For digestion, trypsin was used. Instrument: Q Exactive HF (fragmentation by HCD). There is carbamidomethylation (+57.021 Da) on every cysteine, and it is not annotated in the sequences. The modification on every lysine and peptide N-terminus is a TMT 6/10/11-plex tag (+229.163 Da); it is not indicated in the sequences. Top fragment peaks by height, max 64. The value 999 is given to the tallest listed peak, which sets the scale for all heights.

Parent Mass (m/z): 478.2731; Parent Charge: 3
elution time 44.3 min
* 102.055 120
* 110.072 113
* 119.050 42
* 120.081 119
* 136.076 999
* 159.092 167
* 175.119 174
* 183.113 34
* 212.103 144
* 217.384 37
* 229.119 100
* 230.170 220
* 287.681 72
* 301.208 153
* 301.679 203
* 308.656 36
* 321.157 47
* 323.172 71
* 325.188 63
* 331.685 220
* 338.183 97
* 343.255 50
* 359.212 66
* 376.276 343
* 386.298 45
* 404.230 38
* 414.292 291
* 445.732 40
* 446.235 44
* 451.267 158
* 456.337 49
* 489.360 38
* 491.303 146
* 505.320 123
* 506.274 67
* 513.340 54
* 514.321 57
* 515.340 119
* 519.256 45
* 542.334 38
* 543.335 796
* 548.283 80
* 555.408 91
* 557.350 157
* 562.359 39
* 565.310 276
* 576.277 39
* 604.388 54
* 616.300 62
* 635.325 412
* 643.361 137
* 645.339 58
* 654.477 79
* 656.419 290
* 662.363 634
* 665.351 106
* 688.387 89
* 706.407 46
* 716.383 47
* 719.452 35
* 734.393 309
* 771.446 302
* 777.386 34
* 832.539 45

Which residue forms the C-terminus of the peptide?
Arginine (R)

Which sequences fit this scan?
ALELDPNLYR
Match confidence: 99%
Next best: none in contention

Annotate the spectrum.
102.055 [immonium E] | 136.076 [immonium Y] | 175.119 [y1] | 212.103 [internal PN] | 229.119 [internal LD] | 230.170 [intact tag] | 301.208 [b1] | 321.157 [y2-NH3] | 323.172 [y5-NH3^2] | 325.188 [internal PNL] | 331.685 [y5^2] | 338.183 [y2] | 386.298 [a2] | 414.292 [b2] | 451.267 [y3] | 515.340 [a3] | 543.335 [b3] | 548.283 [y4-NH3] | 565.310 [y4] | 645.339 [y5-NH3] | 656.419 [b4] | 662.363 [y5] | 771.446 [b5] | 777.386 [y6]

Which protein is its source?
Myosin-10 (Myh10, Q9JLT0), residues 753 to 762 (not unique: other genes encoding it, 3).

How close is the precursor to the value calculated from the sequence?
Calculated m/z: 478.2714; error: +3.5 ppm.